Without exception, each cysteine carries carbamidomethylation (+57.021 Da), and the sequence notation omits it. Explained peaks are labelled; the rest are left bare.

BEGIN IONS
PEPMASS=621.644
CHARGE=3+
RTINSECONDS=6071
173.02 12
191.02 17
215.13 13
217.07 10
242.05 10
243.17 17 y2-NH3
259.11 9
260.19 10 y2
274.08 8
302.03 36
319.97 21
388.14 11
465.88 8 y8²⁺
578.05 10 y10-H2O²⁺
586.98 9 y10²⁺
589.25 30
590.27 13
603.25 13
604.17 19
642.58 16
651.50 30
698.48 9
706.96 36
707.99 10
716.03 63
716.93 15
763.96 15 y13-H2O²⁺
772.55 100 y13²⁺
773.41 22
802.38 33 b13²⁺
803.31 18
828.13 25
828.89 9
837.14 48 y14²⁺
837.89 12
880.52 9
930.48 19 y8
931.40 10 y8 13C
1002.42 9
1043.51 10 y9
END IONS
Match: [Acetyl]-M[Oxidation]EEDQELERKISGLK
Match probability: 99%
Alternatives: n/a
Modified residues: acetylation on the N-terminus and oxidation on M1
Calculated mass: 1861.9091 Da
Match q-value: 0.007
Residues the ladder does not order: E3-Q5, E8-G13, L14-K15

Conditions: Taxon: Homo sapiens. The sample: material: skeletal muscle biopsy; clinical group: healthy (no neuromuscular disorder); extract: whole tissue protein lysate, tryptic digest. The sample was digested using trypsin. The peptide ions were fragmented by HCD; the mass spectrometer was Orbitrap Fusion Lumos. Fragments were measured at unit resolution, so match them within 0.5 m/z.